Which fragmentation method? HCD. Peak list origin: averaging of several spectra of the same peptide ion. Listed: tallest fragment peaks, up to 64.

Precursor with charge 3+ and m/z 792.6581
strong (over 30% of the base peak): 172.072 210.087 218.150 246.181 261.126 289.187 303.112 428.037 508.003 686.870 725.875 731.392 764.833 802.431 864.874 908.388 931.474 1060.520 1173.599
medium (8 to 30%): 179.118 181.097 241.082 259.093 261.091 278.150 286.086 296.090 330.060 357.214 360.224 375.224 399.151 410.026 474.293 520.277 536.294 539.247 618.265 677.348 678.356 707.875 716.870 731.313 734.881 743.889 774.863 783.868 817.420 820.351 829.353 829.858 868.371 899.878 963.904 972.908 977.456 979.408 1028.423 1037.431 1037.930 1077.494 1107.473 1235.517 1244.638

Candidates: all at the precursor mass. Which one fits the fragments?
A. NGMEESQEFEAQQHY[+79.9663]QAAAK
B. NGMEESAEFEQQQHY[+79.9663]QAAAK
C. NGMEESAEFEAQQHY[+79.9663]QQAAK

B (NGMEESAEFEQQQHY[+79.9663]QAAAK). Matched b and y ions stand at 11 for A, 13 for B and 10 for C.

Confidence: very strong, 99%
Fragment annotation: {"b2": 172.072, "y2": 218.150, "b3-17": 286.086, "y3": 289.187, "b3": 303.112, "y4": 360.224, "y10-17(2+)": 618.265, "y6": 731.313, "y12(2+)": 764.833, "y13-18(2+)": 820.351, "y13(2+)": 829.353, "y13(2+) 13C": 829.858, "y14(2+)": 864.874, "y7": 868.371, "y15-17(2+)": 899.878, "y15(2+)": 908.388, "y16-18(2+)": 963.904, "y16(2+)": 972.908, "y8-17": 979.408, "y17-18(2+)": 1028.423, "y17(2+)": 1037.431, "y17(2+) 13C": 1037.930, "y10-17": 1235.517}